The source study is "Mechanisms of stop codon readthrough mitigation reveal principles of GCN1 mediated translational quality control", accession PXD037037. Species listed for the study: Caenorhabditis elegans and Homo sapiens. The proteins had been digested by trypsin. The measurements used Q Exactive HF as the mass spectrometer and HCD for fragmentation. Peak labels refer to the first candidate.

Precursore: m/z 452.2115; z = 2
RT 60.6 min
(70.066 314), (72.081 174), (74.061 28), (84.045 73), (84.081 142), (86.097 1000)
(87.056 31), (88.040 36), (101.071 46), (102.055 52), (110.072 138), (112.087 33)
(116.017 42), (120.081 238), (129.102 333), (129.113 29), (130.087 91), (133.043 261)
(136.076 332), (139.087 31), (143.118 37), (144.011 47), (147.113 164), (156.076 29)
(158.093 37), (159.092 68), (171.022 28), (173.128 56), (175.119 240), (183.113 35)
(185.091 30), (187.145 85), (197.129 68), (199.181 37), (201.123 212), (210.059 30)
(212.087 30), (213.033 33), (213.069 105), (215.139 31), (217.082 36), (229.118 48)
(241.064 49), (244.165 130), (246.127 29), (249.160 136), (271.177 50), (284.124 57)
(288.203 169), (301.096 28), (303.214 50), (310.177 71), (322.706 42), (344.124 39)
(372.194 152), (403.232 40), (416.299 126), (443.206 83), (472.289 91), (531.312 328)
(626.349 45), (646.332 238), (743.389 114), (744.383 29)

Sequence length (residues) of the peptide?
7 residues.

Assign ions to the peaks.
175.119 (y(1)), 288.203 (y(2)), 531.312 (y(4)), 646.332 (y(5)), 743.389 (y(6)), 372.194 (y(6)^2+), 158.093 (y(1)-NH3), 271.177 (y(2)-NH3), 133.043 (a(1)), 443.206 (precursor-H2O^2+), 70.066 (Imm-P), 86.097 (Imm-L/I), 88.040 (Imm-D), 112.087 (Imm-R-NH3), 129.113 (Imm-R), 159.092 (Imm-W)

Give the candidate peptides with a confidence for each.
C[+57.0215]PDGWLR [0.99]

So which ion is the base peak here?
Ion: Imm-L/I. m/z: 86.097. Corresponds to the immonium ion of leucine or isoleucine.

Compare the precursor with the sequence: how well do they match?
The computed m/z is 452.2107; the error is therefore +1.7 ppm.